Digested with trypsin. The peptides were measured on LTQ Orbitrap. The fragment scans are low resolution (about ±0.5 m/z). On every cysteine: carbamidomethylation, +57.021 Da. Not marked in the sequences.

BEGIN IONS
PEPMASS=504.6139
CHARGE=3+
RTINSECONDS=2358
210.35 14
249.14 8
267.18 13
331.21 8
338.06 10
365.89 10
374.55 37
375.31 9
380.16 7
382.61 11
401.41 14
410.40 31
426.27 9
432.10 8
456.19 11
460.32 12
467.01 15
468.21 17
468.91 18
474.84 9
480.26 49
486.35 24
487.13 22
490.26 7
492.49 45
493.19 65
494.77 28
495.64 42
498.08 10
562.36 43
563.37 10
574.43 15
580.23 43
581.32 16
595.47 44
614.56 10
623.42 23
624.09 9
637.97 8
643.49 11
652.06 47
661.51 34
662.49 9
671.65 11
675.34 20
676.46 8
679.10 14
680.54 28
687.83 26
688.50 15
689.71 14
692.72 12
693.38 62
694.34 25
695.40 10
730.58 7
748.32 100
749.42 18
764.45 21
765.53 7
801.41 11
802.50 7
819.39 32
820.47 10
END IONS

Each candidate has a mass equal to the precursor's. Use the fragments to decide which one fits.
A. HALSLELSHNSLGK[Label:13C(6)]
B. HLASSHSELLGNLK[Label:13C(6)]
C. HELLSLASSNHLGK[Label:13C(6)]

Answer: C, HELLSLASSNHLGK[Label:13C(6)]. For the b and y ions, the match counts are 15 for A, 5 for B and 23 for C.

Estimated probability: 99%
Ion assignments:
* 249.14 = b2-H2O
* 331.21 = y6++
* 374.55 = y7++
* 380.16 = b3
* 382.61 = b7++
* 410.40 = y8++
* 426.27 = b8++
* 460.32 = y4
* 467.01 = y9++
* 493.19 = b4
* 574.43 = y5
* 580.23 = b5
* 581.32 = b5 isotope
* 595.47 = b11++
* 623.42 = y12++
* 652.06 = b12++
* 661.51 = y6
* 662.49 = y6 isotope
* 675.34 = b6-H2O
* 676.46 = b6-H2O isotope
* 680.54 = b13++
* 687.83 = y13++
* 693.38 = b6
* 694.34 = b6 isotope
* 748.32 = y7
* 749.42 = y7 isotope
* 764.45 = b7
* 765.53 = b7 isotope
* 819.39 = y8
* 820.47 = y8 isotope